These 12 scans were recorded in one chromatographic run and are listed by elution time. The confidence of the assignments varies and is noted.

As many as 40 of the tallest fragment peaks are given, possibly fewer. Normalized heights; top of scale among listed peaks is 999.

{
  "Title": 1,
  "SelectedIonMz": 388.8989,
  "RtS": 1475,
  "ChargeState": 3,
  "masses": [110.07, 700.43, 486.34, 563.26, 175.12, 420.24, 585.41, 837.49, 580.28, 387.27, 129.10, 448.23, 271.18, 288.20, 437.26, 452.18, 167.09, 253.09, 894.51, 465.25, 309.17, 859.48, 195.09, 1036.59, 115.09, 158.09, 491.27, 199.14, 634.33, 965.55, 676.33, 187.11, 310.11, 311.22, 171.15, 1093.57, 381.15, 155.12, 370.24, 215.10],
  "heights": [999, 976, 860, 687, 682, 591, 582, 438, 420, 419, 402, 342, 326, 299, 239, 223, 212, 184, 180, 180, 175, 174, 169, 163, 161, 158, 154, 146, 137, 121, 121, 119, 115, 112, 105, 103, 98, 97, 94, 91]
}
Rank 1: KAAGHDVVVLR
How sure: firm
Neutral mass: 1163.675 Da
Explained peaks:
ion	m/z
imm(H)	110.07
y6	700.43
y4	486.34
b6-NH3	563.26
y1	175.12
y5	585.41
y7	837.49
b6	580.28
y3	387.27
b5-NH3	448.23
b3	271.18
y2	288.20
a5	437.26
internal-GH-CO	167.09
internal-HD	253.09
y8	894.51
b5	465.25
b9-H2O	859.48
internal-GH	195.09
y10	1036.59
y1-NH3	158.09
internal-VV	199.14
y9	965.55
internal-DV-CO	187.11
internal-GHD	310.11
internal-VV-CO	171.15
internal-AGHD	381.15
y3-NH3	370.24
internal-DV	215.10

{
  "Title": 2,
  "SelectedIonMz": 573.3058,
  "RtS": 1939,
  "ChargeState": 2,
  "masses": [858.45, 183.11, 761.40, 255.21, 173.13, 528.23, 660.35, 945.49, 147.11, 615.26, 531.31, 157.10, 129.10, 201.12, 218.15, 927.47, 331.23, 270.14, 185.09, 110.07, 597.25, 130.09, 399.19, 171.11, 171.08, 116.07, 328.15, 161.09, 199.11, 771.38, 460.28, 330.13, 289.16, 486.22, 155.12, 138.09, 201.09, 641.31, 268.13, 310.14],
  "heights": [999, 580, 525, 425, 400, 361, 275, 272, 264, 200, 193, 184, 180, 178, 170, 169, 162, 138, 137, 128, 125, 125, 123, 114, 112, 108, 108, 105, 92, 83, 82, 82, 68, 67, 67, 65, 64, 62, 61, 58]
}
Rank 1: VTSPTEAEIAK
How sure: firm
Neutral mass: 1144.597 Da
Explained peaks:
ion	m/z
y8	858.45
b2-H2O	183.11
y7	761.40
a2	173.13
internal-PTEAE	528.23
y6	660.35
y9	945.49
y1	147.11
y5	531.31
internal-SP-CO	157.10
y1-H2O	129.10
b2	201.12
y2	218.15
y9-H2O	927.47
y3	331.23
b3-H2O	270.14
internal-SP	185.09
y1-NH3	130.09
internal-PTEA	399.19
internal-PT-CO	171.11
internal-PTE	328.15
internal-PT	199.11
y4	460.28
internal-EAE	330.13
internal-EA	201.09
internal-PTEAEI	641.31
internal-PTE-H2O	310.14

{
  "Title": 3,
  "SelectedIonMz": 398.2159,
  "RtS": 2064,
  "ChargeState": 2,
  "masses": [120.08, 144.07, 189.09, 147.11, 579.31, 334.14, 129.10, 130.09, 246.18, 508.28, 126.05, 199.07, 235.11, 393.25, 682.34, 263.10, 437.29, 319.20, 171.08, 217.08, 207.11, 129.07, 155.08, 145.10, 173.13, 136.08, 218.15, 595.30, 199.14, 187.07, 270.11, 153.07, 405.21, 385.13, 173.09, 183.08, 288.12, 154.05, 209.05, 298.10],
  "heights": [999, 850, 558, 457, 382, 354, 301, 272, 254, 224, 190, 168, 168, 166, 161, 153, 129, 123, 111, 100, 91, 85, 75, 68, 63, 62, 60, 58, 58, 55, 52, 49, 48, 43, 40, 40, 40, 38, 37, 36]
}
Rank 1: ISFETAK
How sure: firm
Neutral mass: 794.417 Da
Explained peaks:
ion	m/z
imm(F)	120.08
y1	147.11
y1-H2O	129.10
y1-NH3	130.09
y6	682.34
y3	319.20
a2	173.13
y2	218.15
y5	595.30
Likely co-fragmented peptide: DTADFVK, charge 2, m/z 398.20; its peaks: b2 217.08, y2 246.18, b3 288.12, y3 393.25, y4 508.28, y5 579.31

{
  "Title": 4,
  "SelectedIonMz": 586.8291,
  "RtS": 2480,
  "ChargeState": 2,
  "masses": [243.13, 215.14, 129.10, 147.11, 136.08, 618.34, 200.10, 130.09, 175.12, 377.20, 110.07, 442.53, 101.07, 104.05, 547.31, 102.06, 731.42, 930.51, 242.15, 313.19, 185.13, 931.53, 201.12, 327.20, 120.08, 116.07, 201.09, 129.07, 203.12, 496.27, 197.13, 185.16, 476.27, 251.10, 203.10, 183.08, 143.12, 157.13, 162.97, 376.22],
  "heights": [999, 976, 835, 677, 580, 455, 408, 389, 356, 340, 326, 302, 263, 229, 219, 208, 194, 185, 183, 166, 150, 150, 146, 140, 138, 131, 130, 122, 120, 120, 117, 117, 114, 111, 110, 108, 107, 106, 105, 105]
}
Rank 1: IEAQLAAVTEK
How sure: firm
Neutral mass: 1171.644 Da
Explained peaks:
ion	m/z
b2	243.13
a2	215.14
y1-H2O	129.10
y1	147.11
y6	618.34
internal-AQ	200.10
y1-NH3	130.09
y3	377.20
imm(Q)	101.07
y5	547.31
imm(E)	102.06
y7	731.42
internal-QL	242.15
internal-AQL	313.19
internal-LA	185.13
internal-VT	201.12
internal-EA	201.09
y4	476.27
internal-EA-H2O	183.08
internal-LA-CO	157.13

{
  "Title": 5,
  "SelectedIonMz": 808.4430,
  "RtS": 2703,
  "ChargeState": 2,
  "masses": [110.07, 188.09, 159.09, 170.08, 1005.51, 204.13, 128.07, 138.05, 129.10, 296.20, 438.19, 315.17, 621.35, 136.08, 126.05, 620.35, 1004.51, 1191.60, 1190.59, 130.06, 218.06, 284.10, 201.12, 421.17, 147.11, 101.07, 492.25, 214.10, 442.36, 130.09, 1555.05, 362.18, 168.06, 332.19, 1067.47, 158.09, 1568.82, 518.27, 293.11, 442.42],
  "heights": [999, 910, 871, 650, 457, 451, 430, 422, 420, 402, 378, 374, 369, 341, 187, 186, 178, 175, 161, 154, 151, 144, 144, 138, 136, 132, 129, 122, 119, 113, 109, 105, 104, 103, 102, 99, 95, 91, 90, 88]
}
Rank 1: ISLINAPTADKPYGR
How sure: good
Neutral mass: 1614.871 Da
Explained peaks:
ion	m/z
b3-H2O	296.20
imm(Y)	136.08
y5	620.35
y9	1004.51
b2	201.12
y4	492.25
y1-NH3	158.09

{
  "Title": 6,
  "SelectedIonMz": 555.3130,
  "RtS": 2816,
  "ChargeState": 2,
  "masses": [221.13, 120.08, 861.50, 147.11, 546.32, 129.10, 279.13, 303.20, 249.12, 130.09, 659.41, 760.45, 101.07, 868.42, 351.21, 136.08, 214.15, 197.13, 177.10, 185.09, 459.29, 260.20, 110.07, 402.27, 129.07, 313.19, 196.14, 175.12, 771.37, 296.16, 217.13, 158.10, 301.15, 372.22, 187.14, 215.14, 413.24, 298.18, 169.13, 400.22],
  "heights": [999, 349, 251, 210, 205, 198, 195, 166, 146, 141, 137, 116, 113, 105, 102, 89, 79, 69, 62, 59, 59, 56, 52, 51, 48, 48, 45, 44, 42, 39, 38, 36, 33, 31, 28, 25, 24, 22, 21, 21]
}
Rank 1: TFTTLSGVGVK
How sure: firm
Neutral mass: 1108.611 Da
Explained peaks:
ion	m/z
a2	221.13
imm(F)	120.08
y9	861.50
y1	147.11
y6	546.32
y1-H2O	129.10
y3	303.20
b2	249.12
y1-NH3	130.09
y7	659.41
y8	760.45
internal-TL-H2O	197.13
y5	459.29
y4	402.27
internal-GVGV	313.19
internal-SGVG	301.15
y8-NH3^2	372.22
internal-TL-CO	187.14
internal-TL	215.14

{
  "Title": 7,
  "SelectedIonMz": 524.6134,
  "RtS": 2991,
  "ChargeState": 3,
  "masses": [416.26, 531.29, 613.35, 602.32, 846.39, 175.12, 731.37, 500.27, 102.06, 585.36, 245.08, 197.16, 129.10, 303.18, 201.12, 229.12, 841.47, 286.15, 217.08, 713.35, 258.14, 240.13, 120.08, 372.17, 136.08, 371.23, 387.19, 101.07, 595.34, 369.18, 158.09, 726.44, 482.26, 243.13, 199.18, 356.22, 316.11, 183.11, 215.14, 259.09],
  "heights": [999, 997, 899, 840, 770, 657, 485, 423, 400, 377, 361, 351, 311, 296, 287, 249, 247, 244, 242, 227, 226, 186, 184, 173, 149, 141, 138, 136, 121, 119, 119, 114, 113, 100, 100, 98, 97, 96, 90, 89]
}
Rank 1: KEELLIDEADLQR
How sure: firm
Neutral mass: 1570.818 Da
Explained peaks:
ion	m/z
y3	416.26
y4	531.29
b5	613.35
y5	602.32
y7	846.39
y1	175.12
y6	731.37
b4	500.27
imm(E)	102.06
a5	585.36
internal-DE	245.08
y2	303.18
internal-ID-CO	201.12
internal-ID	229.12
b7	841.47
y2-NH3	286.15
internal-DE-CO	217.08
y6-H2O	713.35
b2	258.14
b2-H2O	240.13
internal-EEL	372.17
b3	387.19
imm(Q)	101.07
b5-H2O	595.34
b3-H2O	369.18
y1-NH3	158.09
b6	726.44
b4-H2O	482.26
internal-EL	243.13
internal-ELL	356.22
internal-DEA	316.11
internal-EL-CO	215.14
internal-EE	259.09

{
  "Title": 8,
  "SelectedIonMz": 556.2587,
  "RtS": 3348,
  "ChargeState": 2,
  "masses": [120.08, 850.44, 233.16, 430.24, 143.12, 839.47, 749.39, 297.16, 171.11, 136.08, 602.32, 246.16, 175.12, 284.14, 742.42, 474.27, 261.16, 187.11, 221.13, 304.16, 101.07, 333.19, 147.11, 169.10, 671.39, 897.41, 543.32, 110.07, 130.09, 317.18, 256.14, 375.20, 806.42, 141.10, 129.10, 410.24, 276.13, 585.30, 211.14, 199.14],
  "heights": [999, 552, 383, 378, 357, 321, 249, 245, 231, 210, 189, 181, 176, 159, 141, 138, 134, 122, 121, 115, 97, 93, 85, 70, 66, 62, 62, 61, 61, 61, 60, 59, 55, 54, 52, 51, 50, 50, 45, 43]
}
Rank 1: DVYALMDER
How sure: good
Neutral mass: 1110.503 Da
Explained peaks:
ion	m/z
imm(Y)	136.08
y1	175.12
a2	187.11
y2	304.16
y7	897.41
Likely co-fragmented peptide: FLTFQVEAR, charge 2, m/z 555.80; its peaks: y2 246.16, b2 261.16, y3 375.20, y4 474.27, y5 602.32, y6 749.39, y7 850.44

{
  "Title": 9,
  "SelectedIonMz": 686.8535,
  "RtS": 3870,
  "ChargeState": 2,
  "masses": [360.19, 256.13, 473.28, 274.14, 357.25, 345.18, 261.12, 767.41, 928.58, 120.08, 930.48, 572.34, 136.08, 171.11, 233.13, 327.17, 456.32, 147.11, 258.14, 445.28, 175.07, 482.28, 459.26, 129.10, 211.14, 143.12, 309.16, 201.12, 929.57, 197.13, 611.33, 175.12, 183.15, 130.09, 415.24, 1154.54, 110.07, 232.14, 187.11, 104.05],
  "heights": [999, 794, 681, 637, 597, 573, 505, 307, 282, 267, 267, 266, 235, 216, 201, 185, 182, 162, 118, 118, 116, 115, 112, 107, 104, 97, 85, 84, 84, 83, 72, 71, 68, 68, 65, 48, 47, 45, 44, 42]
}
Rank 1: (pyro)-QAFIYGVEHIGR
How sure: firm
Neutral mass: 1371.692 Da
Explained peaks:
ion	m/z
y7	767.41
imm(F)	120.08
y8	930.48
imm(Y)	136.08
y4	482.28
y5	611.33
y1	175.12
imm(H)	110.07
y2	232.14
Likely co-fragmented peptide: SSVAVPYVIVPLK, charge 2, m/z 686.42; its peaks: y1 147.11, b2 175.07, b3 274.14, b4 345.18, y3 357.25, y4 456.32

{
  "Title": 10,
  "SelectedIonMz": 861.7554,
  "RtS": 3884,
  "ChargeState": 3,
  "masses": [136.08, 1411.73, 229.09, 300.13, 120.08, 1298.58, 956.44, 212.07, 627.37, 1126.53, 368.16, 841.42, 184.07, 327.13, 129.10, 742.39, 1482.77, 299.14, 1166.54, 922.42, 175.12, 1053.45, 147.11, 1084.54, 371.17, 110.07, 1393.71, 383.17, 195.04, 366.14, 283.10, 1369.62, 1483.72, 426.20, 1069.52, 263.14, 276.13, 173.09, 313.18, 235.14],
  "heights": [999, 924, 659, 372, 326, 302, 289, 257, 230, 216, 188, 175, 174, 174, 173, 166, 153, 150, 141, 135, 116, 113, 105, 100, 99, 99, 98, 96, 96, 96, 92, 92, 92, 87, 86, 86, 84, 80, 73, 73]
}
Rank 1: NNATAGFYYVAPSGTIDVDHMIVK
How sure: good
Neutral mass: 2582.244 Da
Explained peaks:
ion	m/z
imm(Y)	136.08
y13	1411.73
b2	229.09
b3	300.13
imm(F)	120.08
b2-NH3	212.07
y5	627.37
internal-GFY	368.16
internal-YY	327.13
y1-H2O	129.10
y6	742.39
y14	1482.77
internal-YY-CO	299.14
y1	147.11
imm(H)	110.07
y13-H2O	1393.71
b4-H2O	383.17
b3-NH3	283.10
internal-YYV	426.20
internal-YV	263.14
internal-AGF	276.13
internal-AT	173.09
internal-YV-CO	235.14

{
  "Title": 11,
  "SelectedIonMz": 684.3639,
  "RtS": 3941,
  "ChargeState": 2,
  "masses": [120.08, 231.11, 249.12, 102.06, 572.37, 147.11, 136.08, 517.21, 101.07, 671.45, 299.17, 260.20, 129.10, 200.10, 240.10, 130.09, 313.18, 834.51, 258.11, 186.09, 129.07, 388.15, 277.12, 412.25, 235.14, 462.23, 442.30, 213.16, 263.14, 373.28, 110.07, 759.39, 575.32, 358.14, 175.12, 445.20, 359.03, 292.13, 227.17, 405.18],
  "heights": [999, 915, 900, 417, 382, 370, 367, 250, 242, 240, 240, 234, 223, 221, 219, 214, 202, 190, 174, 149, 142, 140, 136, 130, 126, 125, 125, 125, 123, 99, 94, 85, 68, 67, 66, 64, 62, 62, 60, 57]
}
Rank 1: EFEQYVAQIIK
How sure: firm
Neutral mass: 1366.713 Da
Explained peaks:
ion	m/z
imm(F)	120.08
a2	249.12
a1	102.06
y5	572.37
y1	147.11
imm(Y)	136.08
imm(Q)	101.07
y6	671.45
internal-VAQ	299.17
y2	260.20
y1-H2O	129.10
internal-AQ	200.10
internal-EQ-H2O	240.10
y1-NH3	130.09
internal-AQI	313.18
y7	834.51
internal-EQ	258.11
b3-H2O	388.15
b2	277.12
internal-VAQI	412.25
internal-YV-CO	235.14
internal-QYVA	462.23
internal-YV	263.14
y3	373.28
internal-QY	292.13
internal-II	227.17
internal-FEQ	405.18

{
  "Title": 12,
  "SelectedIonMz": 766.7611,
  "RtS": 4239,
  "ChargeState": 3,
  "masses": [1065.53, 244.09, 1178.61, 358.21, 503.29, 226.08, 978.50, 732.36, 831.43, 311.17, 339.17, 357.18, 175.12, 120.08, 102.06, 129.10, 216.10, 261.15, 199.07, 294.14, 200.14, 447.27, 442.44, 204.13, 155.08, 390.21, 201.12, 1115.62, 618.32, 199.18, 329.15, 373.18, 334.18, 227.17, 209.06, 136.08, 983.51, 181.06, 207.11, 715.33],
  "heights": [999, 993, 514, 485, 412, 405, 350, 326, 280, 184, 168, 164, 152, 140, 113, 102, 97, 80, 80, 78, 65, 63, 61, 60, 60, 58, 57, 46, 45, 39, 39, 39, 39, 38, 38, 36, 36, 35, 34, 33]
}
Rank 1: VPHIPVAGETILAETADIIPGGK
How sure: tentative
Neutral mass: 2297.261 Da
Explained peaks:
ion	m/z
y4	358.21
imm(E)	102.06
y1-H2O	129.10
y3	261.15
b4	447.27
y2	204.13
b3	334.18
y10-NH3	983.51

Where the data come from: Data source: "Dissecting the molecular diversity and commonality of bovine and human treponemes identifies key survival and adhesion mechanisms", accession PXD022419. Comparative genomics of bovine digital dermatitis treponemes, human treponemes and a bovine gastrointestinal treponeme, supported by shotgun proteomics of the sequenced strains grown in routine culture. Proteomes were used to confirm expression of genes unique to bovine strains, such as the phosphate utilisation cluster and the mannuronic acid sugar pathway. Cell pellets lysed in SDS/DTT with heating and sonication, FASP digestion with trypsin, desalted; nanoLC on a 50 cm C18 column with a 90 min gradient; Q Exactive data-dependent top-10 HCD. The sample: material: cell pellet. The sample was digested using trypsin. The instrument in this experiment was Q Exactive.